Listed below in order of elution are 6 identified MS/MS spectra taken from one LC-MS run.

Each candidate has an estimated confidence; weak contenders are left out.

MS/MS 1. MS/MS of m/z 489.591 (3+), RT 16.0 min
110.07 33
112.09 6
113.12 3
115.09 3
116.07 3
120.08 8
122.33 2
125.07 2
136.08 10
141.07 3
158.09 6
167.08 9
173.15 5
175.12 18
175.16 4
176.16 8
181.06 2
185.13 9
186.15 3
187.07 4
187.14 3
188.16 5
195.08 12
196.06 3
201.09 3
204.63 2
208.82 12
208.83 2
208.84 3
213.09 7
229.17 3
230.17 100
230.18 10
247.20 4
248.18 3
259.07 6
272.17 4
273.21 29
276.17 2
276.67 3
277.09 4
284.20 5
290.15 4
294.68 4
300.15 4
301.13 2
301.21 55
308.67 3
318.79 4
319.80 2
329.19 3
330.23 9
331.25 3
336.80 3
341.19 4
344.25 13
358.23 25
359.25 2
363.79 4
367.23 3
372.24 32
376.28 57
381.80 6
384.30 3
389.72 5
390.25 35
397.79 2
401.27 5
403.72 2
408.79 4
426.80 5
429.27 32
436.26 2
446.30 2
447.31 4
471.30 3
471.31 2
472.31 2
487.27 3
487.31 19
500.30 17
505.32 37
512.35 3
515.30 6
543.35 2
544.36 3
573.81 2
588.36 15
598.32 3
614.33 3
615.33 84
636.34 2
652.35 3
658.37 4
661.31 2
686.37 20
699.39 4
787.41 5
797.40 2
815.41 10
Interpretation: (tmt)-QAADAEM(ox)EK(tmt) - high, 99%
Modifications: a TMT 6/10/11-plex tag on the N-terminus, oxidation on M7 and a TMT 6/10/11-plex tag on K9
Share of listed intensity explained: 46%
Order not shown by the fragments: none
Fragment assignments: [(376.28, "y(1)"), (505.32, "y(2)"), (652.35, "y(3)"), (358.23, "b(1)"), (429.27, "b(2)"), (500.30, "b(3)"), (615.33, "b(4)"), (686.37, "b(5)"), (815.41, "b(6)"), (359.25, "y(1)-NH3"), (487.31, "y(2)-H2O"), (588.36, "y(3)-CH4SO"), (797.40, "b(6)-H2O"), (330.23, "a(1)"), (401.27, "a(2)"), (472.31, "a(3)"), (658.37, "a(5)"), (787.41, "a(6)"), (230.17, "cleaved tag")]

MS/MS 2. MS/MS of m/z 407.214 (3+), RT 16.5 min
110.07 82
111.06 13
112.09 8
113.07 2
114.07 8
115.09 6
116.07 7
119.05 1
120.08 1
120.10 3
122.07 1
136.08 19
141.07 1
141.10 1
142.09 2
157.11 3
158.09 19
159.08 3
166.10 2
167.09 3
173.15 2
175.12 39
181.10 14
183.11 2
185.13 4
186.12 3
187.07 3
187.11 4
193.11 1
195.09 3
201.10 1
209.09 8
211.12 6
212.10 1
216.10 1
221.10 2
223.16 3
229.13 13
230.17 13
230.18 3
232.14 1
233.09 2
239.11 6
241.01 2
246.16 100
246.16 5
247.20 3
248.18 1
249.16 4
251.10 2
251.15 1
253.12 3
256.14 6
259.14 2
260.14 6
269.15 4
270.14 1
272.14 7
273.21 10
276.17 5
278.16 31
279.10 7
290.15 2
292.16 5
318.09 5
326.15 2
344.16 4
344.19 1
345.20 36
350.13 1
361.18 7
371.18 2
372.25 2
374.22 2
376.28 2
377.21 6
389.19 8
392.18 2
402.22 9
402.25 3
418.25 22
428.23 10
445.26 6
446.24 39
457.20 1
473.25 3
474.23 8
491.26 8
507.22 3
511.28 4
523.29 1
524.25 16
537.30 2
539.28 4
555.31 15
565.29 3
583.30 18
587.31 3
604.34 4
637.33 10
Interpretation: (tmt)-DTHIYDAR - high, 99%
Modifications: a TMT 6/10/11-plex tag on the N-terminus
Share of listed intensity explained: 66%
Order not shown by the fragments: none
Fragment assignments: [(175.12, "y(1)"), (246.16, "y(2)"), (361.18, "y(3)"), (181.10, "y(3) 2+"), (524.25, "y(4)"), (637.33, "y(5)"), (345.20, "b(1)"), (446.24, "b(2)"), (583.30, "b(3)"), (292.16, "b(3) 2+"), (157.11, "y(1)-H2O"), (158.09, "y(1)-NH3"), (229.13, "y(2)-NH3"), (344.16, "y(3)-NH3"), (507.22, "y(4)-NH3"), (428.23, "b(2)-H2O"), (565.29, "b(3)-H2O"), (418.25, "a(2)"), (555.31, "a(3)"), (159.08, "internal DA-CO"), (187.07, "internal DA"), (211.12, "internal TH-CO"), (221.10, "internal TH-H2O"), (223.16, "internal HI-CO"), (239.11, "internal TH"), (251.10, "internal YD-CO"), (251.15, "internal HI"), (279.10, "internal YD"), (350.13, "internal YDA"), (392.18, "internal IYD"), (110.07, "immonium H"), (112.09, "immonium R-NH3"), (136.08, "immonium Y"), (230.17, "cleaved tag")]

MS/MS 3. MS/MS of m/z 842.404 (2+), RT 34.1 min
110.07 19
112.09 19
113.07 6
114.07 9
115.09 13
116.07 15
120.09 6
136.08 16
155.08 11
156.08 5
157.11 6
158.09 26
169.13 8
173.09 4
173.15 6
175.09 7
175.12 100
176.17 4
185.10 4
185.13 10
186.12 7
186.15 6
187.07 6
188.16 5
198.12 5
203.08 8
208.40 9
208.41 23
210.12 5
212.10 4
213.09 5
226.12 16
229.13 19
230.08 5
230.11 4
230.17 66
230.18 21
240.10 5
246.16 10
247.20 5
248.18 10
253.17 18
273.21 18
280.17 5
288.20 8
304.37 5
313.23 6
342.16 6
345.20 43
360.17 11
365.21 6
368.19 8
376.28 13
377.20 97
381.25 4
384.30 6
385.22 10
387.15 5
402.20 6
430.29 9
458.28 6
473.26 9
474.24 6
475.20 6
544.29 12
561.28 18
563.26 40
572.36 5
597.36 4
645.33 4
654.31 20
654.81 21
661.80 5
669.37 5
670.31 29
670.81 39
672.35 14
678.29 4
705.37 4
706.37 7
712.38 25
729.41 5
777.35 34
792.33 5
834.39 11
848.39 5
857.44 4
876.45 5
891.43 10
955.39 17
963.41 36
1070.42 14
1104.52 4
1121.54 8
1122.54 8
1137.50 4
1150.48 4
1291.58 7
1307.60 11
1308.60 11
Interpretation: (tmt)-DIRDYNDADMAR - high, 99%
Modifications: a TMT 6/10/11-plex tag on the N-terminus
Share of listed intensity explained: 58%
Order not shown by the fragments: A8-D9
Fragment assignments: [(175.12, "y(1)"), (246.16, "y(2)"), (377.20, "y(3)"), (563.26, "y(5)"), (678.29, "y(6)"), (792.33, "y(7)"), (955.39, "y(8)"), (1070.42, "y(9)"), (670.31, "y(11) 2+"), (345.20, "b(1)"), (458.28, "b(2)"), (729.41, "b(4)"), (1121.54, "b(7)"), (561.28, "b(7) 2+"), (1307.60, "b(9)"), (654.31, "b(9) 2+"), (157.11, "y(1)-H2O"), (158.09, "y(1)-NH3"), (229.13, "y(2)-NH3"), (360.17, "y(3)-NH3"), (475.20, "y(4)-NH3"), (597.36, "b(3)-NH3"), (712.38, "b(4)-NH3"), (1104.52, "b(7)-NH3"), (430.29, "a(2)"), (175.09, "internal MA-CO"), (187.07, "internal DA"), (203.08, "internal MA"), (230.08, "internal ND"), (385.22, "internal IRD"), (112.09, "immonium R-NH3"), (136.08, "immonium Y"), (230.17, "cleaved tag"), (654.81, "b(9) 2+ M+1"), (670.81, "y(11) 2+ M+1"), (1122.54, "b(7) M+1"), (1308.60, "b(9) M+1")]

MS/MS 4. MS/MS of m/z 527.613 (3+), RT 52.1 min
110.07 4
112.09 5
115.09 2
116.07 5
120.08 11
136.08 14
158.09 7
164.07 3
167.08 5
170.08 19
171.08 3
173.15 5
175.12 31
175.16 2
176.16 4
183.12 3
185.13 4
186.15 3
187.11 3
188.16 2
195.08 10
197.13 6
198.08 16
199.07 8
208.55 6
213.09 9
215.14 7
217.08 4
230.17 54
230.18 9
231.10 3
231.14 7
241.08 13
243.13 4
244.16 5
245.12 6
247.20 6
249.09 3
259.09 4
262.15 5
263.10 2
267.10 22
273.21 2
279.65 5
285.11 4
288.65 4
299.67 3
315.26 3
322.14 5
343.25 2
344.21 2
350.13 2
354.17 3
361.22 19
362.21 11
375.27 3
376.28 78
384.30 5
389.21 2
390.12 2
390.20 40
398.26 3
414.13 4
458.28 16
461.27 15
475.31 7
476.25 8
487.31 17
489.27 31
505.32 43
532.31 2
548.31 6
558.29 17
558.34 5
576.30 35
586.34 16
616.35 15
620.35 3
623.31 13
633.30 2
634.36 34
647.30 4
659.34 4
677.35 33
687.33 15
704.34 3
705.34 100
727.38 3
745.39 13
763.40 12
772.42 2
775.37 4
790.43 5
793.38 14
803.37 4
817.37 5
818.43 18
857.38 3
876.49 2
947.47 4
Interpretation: (tmt)-C(cam)VSELEEEK(tmt) - high, 99%
Modifications: a TMT 6/10/11-plex tag on the N-terminus, carbamidomethylation on C1 and a TMT 6/10/11-plex tag on K9
Share of listed intensity explained: 60%
Order not shown by the fragments: none
Fragment assignments: [(376.28, "y(1)"), (505.32, "y(2)"), (634.36, "y(3)"), (763.40, "y(4)"), (876.49, "y(5)"), (390.20, "b(1)"), (489.27, "b(2)"), (576.30, "b(3)"), (705.34, "b(4)"), (818.43, "b(5)"), (947.47, "b(6)"), (487.31, "y(2)-H2O"), (244.16, "y(2)-H2O 2+"), (616.35, "y(3)-H2O"), (745.39, "y(4)-H2O"), (558.29, "b(3)-H2O"), (687.33, "b(4)-H2O"), (362.21, "a(1)"), (461.27, "a(2)"), (548.31, "a(3)"), (677.35, "a(4)"), (790.43, "a(5)"), (187.11, "internal VS"), (199.07, "internal SE-H2O"), (215.14, "internal EL-CO"), (217.08, "internal SE"), (231.10, "internal EE-CO"), (241.08, "internal EE-H2O"), (243.13, "internal EL"), (259.09, "internal EE"), (230.17, "cleaved tag")]

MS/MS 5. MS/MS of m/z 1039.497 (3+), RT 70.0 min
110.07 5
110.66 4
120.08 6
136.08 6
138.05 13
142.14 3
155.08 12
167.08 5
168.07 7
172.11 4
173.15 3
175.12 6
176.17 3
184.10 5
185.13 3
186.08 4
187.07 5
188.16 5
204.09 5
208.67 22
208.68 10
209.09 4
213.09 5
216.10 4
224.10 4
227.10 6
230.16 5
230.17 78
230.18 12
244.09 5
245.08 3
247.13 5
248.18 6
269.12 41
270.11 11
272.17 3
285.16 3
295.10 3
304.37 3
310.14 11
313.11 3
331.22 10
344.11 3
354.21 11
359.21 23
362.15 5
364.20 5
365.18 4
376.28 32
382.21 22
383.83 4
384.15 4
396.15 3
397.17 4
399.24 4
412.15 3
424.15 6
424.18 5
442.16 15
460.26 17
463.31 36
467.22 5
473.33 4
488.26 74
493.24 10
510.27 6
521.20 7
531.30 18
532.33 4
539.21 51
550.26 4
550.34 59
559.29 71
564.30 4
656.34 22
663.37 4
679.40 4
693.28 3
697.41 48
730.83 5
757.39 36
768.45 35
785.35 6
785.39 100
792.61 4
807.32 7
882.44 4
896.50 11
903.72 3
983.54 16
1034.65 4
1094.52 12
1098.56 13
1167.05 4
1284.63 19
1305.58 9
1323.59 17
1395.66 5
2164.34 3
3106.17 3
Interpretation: (tmt)-EEAPEPPDGGDPGNLQGEDSQAFSSK(tmt) - high, 99%
Modifications: a TMT 6/10/11-plex tag on the N-terminus and a TMT 6/10/11-plex tag on K26
Share of listed intensity explained: 77%
Order not shown by the fragments: P7-D8, G9-D11, P12-Q16, G17-E18
Fragment assignments: [(376.28, "y(1)"), (463.31, "y(2)"), (550.34, "y(3)"), (697.41, "y(4)"), (768.45, "y(5)"), (896.50, "y(6)"), (983.54, "y(7)"), (1098.56, "y(8)"), (1284.63, "y(10)"), (359.21, "b(1)"), (488.26, "b(2)"), (559.29, "b(3)"), (656.34, "b(4)"), (785.39, "b(5)"), (882.44, "b(6)"), (1094.52, "b(8)"), (1323.59, "b(11)"), (532.33, "y(3)-H2O"), (679.40, "y(4)-H2O"), (1395.66, "y(11)-NH3"), (1305.58, "b(11)-H2O"), (331.22, "a(1)"), (460.26, "a(2)"), (531.30, "a(3)"), (757.39, "a(5)"), (155.08, "internal PG"), (187.07, "internal GE"), (209.09, "internal PE-H2O"), (213.09, "internal PD"), (216.10, "internal SQ"), (227.10, "internal PE"), (245.08, "internal ED"), (269.12, "internal PGN"), (270.11, "internal PDG"), (285.16, "internal GNL"), (310.14, "internal PPD"), (382.21, "internal PGNL"), (384.15, "internal DPGN"), (424.18, "internal PPDGG"), (442.16, "internal PDGGD"), (510.27, "internal PGNLQ"), (539.21, "internal PPDGGD"), (120.08, "immonium F"), (230.17, "cleaved tag")]

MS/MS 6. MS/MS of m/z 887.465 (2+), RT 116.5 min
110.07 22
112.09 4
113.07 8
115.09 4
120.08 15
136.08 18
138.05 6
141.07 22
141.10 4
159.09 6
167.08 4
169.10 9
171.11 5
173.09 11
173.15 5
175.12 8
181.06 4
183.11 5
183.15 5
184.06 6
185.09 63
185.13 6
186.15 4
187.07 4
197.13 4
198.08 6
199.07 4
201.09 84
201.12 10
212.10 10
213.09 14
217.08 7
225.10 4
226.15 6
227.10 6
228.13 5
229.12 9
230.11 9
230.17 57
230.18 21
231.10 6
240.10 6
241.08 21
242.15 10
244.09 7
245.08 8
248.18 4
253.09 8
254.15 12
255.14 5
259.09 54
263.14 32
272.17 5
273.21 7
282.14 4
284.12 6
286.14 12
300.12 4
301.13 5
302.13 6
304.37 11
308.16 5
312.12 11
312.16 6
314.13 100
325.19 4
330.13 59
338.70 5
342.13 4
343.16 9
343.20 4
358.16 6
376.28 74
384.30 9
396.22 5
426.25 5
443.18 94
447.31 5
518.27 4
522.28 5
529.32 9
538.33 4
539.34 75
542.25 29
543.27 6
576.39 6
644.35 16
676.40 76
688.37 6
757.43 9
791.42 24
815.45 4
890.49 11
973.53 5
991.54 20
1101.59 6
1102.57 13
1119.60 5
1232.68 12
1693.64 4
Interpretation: (ac)-AAEEVLQTVDHYK(tmt) - high, 99%
Modifications: acetylation on the N-terminus and a TMT 6/10/11-plex tag on K13
Share of listed intensity explained: 70%
Order not shown by the fragments: A1-A2
Fragment assignments: [(376.28, "y(1)"), (539.34, "y(2)"), (676.40, "y(3)"), (791.42, "y(4)"), (890.49, "y(5)"), (991.54, "y(6)"), (1119.60, "y(7)"), (1232.68, "y(8)"), (185.09, "b(2)"), (314.13, "b(3)"), (443.18, "b(4)"), (542.25, "b(5)"), (973.53, "y(6)-H2O"), (1101.59, "y(7)-H2O"), (1102.57, "y(7)-NH3"), (167.08, "b(2)-H2O"), (286.14, "a(3)"), (173.09, "internal AE-CO"), (183.11, "internal TV-H2O"), (201.09, "internal AE"), (201.12, "internal TV"), (212.10, "internal QT-H2O"), (225.10, "internal DH-CO"), (229.12, "internal EV"), (230.11, "internal QT"), (231.10, "internal EE-CO"), (241.08, "internal EE-H2O"), (242.15, "internal LQ"), (253.09, "internal DH"), (259.09, "internal EE"), (301.13, "internal HY"), (312.12, "internal AEE-H2O"), (325.19, "internal LQT-H2O"), (330.13, "internal AEE"), (343.20, "internal LQT"), (358.16, "internal EEV"), (110.07, "immonium H"), (136.08, "immonium Y"), (230.17, "cleaved tag")]

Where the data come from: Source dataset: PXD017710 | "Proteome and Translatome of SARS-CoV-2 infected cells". The sample is from Homo sapiens. The sample: run type: fraction series; material: cells; fraction: 1. Proteolysis: trypsin. For these measurements the instrument was Q Exactive HF and fragmentation was done by HCD.